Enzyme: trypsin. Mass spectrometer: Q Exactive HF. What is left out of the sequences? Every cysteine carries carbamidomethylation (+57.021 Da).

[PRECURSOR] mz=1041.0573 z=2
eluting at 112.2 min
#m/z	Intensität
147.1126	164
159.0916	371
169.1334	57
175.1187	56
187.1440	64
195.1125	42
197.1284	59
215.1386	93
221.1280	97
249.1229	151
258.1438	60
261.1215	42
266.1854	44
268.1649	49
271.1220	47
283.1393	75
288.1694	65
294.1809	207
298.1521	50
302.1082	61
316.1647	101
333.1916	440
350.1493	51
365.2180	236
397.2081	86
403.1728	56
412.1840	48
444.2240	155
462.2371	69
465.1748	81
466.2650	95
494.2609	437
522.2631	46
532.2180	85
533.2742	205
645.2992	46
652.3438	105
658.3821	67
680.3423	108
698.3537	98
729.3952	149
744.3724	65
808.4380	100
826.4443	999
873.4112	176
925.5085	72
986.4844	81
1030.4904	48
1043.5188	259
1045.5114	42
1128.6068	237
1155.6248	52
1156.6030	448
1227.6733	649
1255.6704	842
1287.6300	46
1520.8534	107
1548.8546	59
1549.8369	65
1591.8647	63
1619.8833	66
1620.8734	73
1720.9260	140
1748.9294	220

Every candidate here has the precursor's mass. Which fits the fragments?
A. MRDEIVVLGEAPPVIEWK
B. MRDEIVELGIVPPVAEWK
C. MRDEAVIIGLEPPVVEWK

Pick B, MRDEIVELGIVPPVAEWK. Matched b and y ions: 9 for A, 20 for B and 7 for C.

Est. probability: 99%
Interpreted peaks: y1+ 147.1126, y2+ 333.1916, y3+ 462.2371, y4+ 533.2742, y6+ 729.3952, y7+ 826.4443, y8+ 925.5085, b3+ 403.1728, b4+ 532.2180, b5+ 645.2992, b6+ 744.3724, b7+ 873.4112, b8+ 986.4844, b9+ 1043.5188, b9++ 522.2631, b10+ 1156.6030, b11+ 1255.6704, b14+ 1548.8546, b15+ 1619.8833, b16+ 1748.9294, y2-NH3+ 316.1647, y3-H2O+ 444.2240, y7-H2O+ 808.4380, b2-NH3+ 271.1220, a10+ 1128.6068, a11+ 1227.6733, a14+ 1520.8534, a16+ 1720.9260, internal-VP-CO 169.1334, internal-PP 195.1125, internal-VP 197.1284, internal-PVA 268.1649, internal-VPP 294.1809, internal-PPVA 365.2180, internal-PVAE 397.2081, internal-PPVAE 494.2609, internal-PPVAEW 680.3423, immonium W 159.0916, b15+ 13C 1620.8734